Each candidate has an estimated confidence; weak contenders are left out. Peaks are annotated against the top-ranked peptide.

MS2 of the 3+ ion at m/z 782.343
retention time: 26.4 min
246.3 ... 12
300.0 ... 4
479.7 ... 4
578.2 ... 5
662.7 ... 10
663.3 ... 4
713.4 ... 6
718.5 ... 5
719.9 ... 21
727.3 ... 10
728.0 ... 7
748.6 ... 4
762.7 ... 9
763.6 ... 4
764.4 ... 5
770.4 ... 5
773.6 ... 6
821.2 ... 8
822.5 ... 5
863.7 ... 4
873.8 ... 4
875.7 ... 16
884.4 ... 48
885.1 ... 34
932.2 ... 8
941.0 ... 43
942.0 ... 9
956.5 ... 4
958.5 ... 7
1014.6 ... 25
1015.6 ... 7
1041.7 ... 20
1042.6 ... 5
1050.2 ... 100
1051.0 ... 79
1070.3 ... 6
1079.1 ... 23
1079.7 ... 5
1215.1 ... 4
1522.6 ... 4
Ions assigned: 246.3 y2, 821.2 y7, 958.5 y8, 727.3 y13²⁺, 884.4 y15²⁺, 941.0 y16²⁺, 1014.6 y17²⁺, 1079.1 y18²⁺, 719.9 y18³⁺, 578.2 b5, 764.4 b6, 762.7 b13²⁺, 1050.2 b18²⁺, 1041.7 b18-H2O²⁺, 662.7 y12²⁺ or b17³⁺
Best match: TSEFLWQEGHTAHSDEEDAR (0.99)
Chemical formula: C99H141N29O38
Calculated mass: 2343.9992 Da
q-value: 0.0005
Protein's organism: Trichococcus patagoniensis
Neutral mass: 2344.007 Da

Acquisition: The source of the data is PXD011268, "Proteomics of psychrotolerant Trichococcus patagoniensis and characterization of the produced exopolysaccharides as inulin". Sample from Trichococcus patagoniensis. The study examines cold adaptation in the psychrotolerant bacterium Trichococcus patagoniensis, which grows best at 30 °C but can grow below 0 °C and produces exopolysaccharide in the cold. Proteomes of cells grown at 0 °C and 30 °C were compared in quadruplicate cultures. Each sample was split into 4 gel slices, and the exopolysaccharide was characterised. The sample: strain: DSM 18806T; material: cells; treatment: growth at 30 °C; extract: French press lysate, in-gel tryptic digest; fraction: gel slice b. The sample was digested using trypsin. Fragmentation: CID; instrument: LTQ Orbitrap. MS2 resolution: low (0.5 m/z tolerance).